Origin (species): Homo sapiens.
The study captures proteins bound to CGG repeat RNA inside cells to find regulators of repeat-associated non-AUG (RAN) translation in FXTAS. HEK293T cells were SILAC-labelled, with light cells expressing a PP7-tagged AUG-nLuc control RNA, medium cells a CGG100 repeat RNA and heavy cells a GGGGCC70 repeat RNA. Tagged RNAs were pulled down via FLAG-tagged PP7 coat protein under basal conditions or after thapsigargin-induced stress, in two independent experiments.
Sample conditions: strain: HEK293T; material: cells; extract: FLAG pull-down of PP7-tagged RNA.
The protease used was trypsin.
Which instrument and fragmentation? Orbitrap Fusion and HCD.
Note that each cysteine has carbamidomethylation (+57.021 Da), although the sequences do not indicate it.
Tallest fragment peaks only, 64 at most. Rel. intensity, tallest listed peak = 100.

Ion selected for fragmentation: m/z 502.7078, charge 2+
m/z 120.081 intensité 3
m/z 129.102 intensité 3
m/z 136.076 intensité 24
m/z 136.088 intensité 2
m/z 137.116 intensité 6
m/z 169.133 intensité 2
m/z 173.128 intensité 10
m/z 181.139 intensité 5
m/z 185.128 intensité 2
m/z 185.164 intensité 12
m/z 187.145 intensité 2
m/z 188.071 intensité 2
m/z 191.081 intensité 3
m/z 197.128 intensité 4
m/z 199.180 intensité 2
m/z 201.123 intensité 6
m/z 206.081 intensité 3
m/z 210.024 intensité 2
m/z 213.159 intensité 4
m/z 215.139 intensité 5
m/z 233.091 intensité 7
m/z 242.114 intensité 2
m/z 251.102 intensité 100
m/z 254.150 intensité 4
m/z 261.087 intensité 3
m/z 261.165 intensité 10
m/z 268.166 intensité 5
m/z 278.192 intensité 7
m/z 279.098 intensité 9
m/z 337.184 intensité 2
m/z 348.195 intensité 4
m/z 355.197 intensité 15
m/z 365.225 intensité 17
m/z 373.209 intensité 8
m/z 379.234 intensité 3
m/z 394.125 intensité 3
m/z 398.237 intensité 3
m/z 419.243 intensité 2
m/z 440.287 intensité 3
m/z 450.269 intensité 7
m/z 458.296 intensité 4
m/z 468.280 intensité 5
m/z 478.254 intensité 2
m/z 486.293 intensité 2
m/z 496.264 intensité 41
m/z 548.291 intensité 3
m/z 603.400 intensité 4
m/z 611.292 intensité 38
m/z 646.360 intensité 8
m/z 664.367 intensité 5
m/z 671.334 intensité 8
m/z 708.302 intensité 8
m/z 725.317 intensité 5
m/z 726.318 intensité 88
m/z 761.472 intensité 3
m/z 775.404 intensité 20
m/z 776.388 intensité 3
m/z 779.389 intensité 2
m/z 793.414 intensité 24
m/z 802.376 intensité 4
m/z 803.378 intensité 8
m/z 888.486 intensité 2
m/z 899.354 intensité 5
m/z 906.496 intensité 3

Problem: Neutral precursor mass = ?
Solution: Computed: 1003.401 Da. Method: (m/z − 1.00728) × 2.

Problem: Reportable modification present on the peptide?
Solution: Yes: a heavy SILAC label on R8.

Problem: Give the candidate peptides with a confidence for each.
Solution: DYDDMSPR(+6.02)
Match probability: 0.99

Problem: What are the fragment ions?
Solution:
136.076 → immonium Y
181.139 → y1+
251.102 → a2+
261.087 → b2-H2O+
261.165 → y2-NH3+
278.192 → y2+
279.098 → b2+
348.195 → y3-NH3+
365.225 → y3+
394.125 → b3+
478.254 → y4-H2O+
496.264 → y4+
611.292 → y5+
708.302 → y6-H2O+
726.318 → y6+